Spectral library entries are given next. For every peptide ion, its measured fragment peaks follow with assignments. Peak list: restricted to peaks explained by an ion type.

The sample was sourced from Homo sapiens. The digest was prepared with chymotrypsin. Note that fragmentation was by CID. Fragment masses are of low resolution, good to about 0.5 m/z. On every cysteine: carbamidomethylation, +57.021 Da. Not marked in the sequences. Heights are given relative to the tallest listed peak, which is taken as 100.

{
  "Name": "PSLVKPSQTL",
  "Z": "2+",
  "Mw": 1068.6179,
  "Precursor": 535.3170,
  "mz": [157.16, 298.29, 369.21, 397.32, 431.25, 525.41, 526.45, 545.30, 673.37, 674.35, 772.52, 837.54, 885.49, 886.59, 972.73],
  "intensity": [9, 29, 54, 30, 13, 22, 100, 26, 31, 16, 24, 18, 26, 10, 9],
  "annotation": ["a2", "b3", "a4", "b4", "y4-17", "b5", "parent-18^2", "y5", "y6", "y6+i", "y7", "b8", "y8", "y8+i", "y9"]
}
Match probability: 99%

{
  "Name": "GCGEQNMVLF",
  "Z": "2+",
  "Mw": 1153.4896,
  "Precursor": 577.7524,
  "mz": [166.08, 279.20, 509.23, 532.34, 623.39, 628.29, 777.32, 859.31, 876.32, 877.31, 989.43, 990.47],
  "intensity": [17, 50, 23, 28, 21, 32, 31, 28, 100, 55, 87, 23],
  "annotation": ["y1", "y2", "y4", "b5", "y5", "b6-18", "b7", "b8-17", "b8", "b8+i", "b9", "b9+i"]
}
Match probability: 99%

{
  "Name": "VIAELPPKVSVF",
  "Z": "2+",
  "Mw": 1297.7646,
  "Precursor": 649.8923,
  "mz": [413.27, 498.32, 526.31, 527.35, 567.52, 640.89, 773.48, 774.50, 886.54, 1034.62, 1086.64, 1133.74, 1134.72],
  "intensity": [14, 10, 46, 10, 15, 11, 100, 23, 10, 8, 10, 17, 7],
  "annotation": ["b4", "a5", "b5", "b5+i", "b11^2", "parent-18^2", "y7", "y7+i", "y8", "b10", "y10", "b11", "b11+i"]
}
Match probability: 98%